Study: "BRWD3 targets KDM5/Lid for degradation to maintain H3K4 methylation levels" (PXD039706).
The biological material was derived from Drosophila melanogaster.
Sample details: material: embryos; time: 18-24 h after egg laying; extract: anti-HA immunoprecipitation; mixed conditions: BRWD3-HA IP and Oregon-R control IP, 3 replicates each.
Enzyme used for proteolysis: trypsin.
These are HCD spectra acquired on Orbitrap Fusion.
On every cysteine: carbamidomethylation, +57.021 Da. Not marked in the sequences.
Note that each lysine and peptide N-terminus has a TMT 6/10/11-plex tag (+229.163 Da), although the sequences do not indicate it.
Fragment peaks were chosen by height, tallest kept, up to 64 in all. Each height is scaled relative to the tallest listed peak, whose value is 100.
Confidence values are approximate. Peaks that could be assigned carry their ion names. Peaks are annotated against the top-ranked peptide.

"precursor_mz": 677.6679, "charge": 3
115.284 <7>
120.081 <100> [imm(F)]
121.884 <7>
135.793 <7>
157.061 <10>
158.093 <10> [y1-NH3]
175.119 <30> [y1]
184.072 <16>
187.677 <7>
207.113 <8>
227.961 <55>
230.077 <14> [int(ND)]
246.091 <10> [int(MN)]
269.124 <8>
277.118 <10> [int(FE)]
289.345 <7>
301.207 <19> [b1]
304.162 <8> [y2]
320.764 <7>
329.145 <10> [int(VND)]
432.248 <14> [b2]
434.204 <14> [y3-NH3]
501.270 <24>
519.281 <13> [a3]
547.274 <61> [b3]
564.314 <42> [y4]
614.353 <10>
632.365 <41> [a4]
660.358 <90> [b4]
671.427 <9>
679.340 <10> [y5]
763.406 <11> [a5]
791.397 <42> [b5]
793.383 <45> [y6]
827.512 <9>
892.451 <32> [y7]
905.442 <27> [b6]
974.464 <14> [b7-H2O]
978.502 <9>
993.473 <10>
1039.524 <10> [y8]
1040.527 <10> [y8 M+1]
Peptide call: AMS(fo)IMNSFVNDIFER
Confidence: uncertain
Alternative assignments: AMSIMNS(fo)FVNDIFER, outside chance
The peaks do not settle the modification site.
Precursor neutral mass: 2029.982 Da